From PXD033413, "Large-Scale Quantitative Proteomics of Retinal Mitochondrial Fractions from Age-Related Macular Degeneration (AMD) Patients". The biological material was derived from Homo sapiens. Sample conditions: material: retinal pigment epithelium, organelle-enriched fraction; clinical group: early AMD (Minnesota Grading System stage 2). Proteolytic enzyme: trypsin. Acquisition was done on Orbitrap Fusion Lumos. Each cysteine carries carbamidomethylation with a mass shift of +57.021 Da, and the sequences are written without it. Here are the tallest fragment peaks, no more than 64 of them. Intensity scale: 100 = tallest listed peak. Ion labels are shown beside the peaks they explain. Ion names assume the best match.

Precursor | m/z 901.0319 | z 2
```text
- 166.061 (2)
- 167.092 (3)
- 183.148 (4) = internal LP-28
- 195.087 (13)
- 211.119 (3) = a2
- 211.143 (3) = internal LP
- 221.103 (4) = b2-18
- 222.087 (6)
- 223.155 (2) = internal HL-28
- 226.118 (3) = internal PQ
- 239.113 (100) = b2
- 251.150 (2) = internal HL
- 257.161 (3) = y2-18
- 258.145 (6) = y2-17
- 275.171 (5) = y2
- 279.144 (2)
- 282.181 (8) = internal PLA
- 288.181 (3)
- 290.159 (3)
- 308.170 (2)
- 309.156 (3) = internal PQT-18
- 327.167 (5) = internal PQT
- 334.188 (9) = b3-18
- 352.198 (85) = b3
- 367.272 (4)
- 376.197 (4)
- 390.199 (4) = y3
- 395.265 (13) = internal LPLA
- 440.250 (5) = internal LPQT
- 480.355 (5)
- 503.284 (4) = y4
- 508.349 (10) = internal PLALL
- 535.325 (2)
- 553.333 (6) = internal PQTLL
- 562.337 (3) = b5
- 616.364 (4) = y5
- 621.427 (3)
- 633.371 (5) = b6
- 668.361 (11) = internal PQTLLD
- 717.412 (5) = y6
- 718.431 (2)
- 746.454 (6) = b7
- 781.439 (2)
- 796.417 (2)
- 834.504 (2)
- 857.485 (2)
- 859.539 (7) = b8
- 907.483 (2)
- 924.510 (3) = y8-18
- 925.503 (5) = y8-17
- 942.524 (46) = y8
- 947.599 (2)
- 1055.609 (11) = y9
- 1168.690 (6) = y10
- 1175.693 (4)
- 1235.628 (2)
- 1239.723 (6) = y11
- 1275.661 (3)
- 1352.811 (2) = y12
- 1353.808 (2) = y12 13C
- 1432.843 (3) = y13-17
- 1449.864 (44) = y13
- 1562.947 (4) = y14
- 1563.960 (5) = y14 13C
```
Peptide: THLPLALLPQTLLDQK
Estimated probability: 0.99
PTMs: none; Calculated monoisotopic mass: 1800.0509 Da; Residues whose order the peaks leave open: T1-H2, P9-Q10, Q15-K16